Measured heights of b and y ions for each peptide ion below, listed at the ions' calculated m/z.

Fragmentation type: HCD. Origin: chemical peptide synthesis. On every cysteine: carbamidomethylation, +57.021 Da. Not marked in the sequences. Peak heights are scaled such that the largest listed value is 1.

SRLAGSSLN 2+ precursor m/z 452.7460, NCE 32
133.061 1.000 "y1"
244.140 0.040 "b2"
246.145 0.080 "y2"
357.224 0.010 "b3"
428.262 0.050 "b4"
485.283 0.060 "b5"
572.315 0.100 "b6"
659.347 0.790 "b7"
772.431 0.440 "b8"

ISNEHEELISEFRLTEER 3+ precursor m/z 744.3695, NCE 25
175.119 1.000 "y1"
201.123 0.525 "b2"
304.162 0.075 "y2"
315.166 0.150 "b3"
475.756 0.050 "y7++"
640.336 0.100 "y10++"
761.399 0.200 "y12++"
825.920 0.175 "y13++"
894.450 0.100 "y14++"
950.505 0.175 "y7"
958.971 0.125 "y15++"
964.473 0.050 "b16++"
1015.993 0.200 "y16++"
1059.509 0.700 "y17++"
1166.580 0.100 "y9"
1392.748 0.100 "y11"

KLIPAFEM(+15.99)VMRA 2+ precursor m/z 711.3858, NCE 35
242.186 0.296 "b2"
246.156 0.023 "y2"
355.270 0.773 "b3"
377.197 0.045 "y3"
476.265 0.068 "y4"
534.254 0.273 "y9++"
590.796 0.045 "y10++"
623.300 0.068 "y5"
752.343 0.068 "y6"
899.411 0.114 "y7"
970.448 0.136 "y8"
1067.501 1.000 "y9"
1180.585 0.091 "y10"
1293.669 0.045 "y11"

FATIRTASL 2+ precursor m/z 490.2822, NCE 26
132.102 0.080 "y1"
219.113 0.270 "b2"
219.134 0.120 "y2"
320.160 0.050 "b3"
381.229 0.040 "y7++"
424.735 0.030 "b8++"
547.320 0.120 "y5"
589.346 0.030 "b5"
660.404 0.160 "y6"
690.393 0.020 "b6"
761.452 1.000 "y7"
832.489 0.220 "y8"
848.462 0.110 "b8"

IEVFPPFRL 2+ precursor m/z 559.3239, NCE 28
132.102 0.020 "y1"
243.134 0.710 "b2"
315.192 0.270 "y5++"
342.202 0.360 "b3"
388.726 0.030 "y6++"
489.271 0.040 "b4"
532.324 0.090 "y4"
629.377 1.000 "y5"
776.445 0.480 "y6"
875.514 0.490 "y7"
986.546 0.010 "b8"
1004.556 0.110 "y8"

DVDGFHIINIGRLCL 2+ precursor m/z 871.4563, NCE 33
132.102 0.024 "y1"
215.103 0.133 "b2"
292.133 0.133 "y2"
330.130 0.060 "b3"
387.151 0.193 "b4"
405.217 0.012 "y3"
534.219 0.084 "b5"
561.318 0.060 "y4"
604.850 0.422 "y10++"
618.339 0.349 "y5"
669.352 0.120 "b12++"
671.278 0.675 "b6"
678.384 0.048 "y11++"
706.895 0.181 "y12++"
725.894 0.048 "b13++"
731.423 0.145 "y6"
764.409 0.108 "y13++"
784.362 0.289 "b7"
805.909 0.072 "b14++"
813.943 0.096 "y14++"
845.466 0.614 "y7"
897.446 0.108 "b8"
958.550 1.000 "y8"
1011.489 0.060 "b9"
1071.634 0.542 "y9"
1124.573 0.036 "b10"
1208.693 0.253 "y10"
1355.762 0.024 "y11"
1412.783 0.012 "y12"

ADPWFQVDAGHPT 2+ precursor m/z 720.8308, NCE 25
187.071 0.020 "b2"
217.118 0.080 "y2"
354.177 0.010 "y3"
411.199 0.020 "y4"
470.203 0.040 "b4"
482.236 0.050 "y5"
579.272 0.010 "y10++"
597.263 0.080 "y6"
617.272 0.080 "b5"
627.799 1.000 "y11++"
685.312 0.030 "y12++"
696.331 0.070 "y7"
745.330 0.030 "b6"
824.390 0.100 "y8"
844.399 0.020 "b7"
971.458 0.130 "y9"
1157.537 0.030 "y10"
1254.590 0.010 "y11"

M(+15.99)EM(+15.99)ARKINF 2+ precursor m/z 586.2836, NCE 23
166.086 0.050 "y1"
277.085 0.080 "b2"
280.129 0.470 "y2"
390.181 0.080 "b6++"
393.213 0.080 "y3"
446.723 0.520 "b7++"
448.245 0.190 "y7++"
495.158 0.060 "b4"
503.744 1.000 "b8++"
651.259 0.060 "b5"
748.446 0.140 "y6"
779.354 0.180 "b6"
892.438 0.560 "b7"
895.482 0.090 "y7"
1024.524 0.050 "y8"

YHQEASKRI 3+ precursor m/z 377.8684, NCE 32
252.169 0.289 "y4++"
287.687 0.111 "y5++"
288.203 0.178 "y2"
301.130 0.722 "b2"
416.238 0.078 "y7++"
416.298 0.378 "y3"
429.188 0.311 "b3"
484.767 0.511 "y8++"
503.330 1.000 "y4"
558.231 0.189 "b4"
574.367 0.489 "y5"
703.410 0.500 "y6"
831.468 0.422 "y7"

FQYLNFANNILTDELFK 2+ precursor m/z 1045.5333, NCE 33
147.113 0.080 "y1"
276.134 1.000 "b2"
294.181 0.170 "y2"
407.265 0.090 "y3"
439.198 0.280 "b3"
536.308 0.130 "y4"
552.282 0.020 "b4"
651.335 0.100 "y5"
666.325 0.020 "b5"
752.383 0.180 "y6"
813.393 0.010 "b6"
865.467 0.180 "y7"
978.551 0.050 "y8"
1092.594 0.050 "y9"
1206.636 0.060 "y10"
1277.674 0.090 "y11"
1424.742 0.040 "y12"
1538.785 0.040 "y13"

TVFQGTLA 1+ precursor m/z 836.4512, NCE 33
201.123 1.000 "b2"
203.139 0.170 "y2"
348.192 0.350 "b3"
361.208 0.050 "y4"
476.250 0.200 "b4"
489.267 0.200 "y5"
533.272 0.150 "b5"
634.320 0.080 "b6"
636.335 0.170 "y6"
747.404 0.050 "b7"

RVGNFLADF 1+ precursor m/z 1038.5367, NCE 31
256.177 0.040 "b2"
427.241 0.030 "b4"
574.310 0.030 "b5"
687.394 0.030 "b6"
758.431 0.090 "b7"
873.458 1.000 "b8"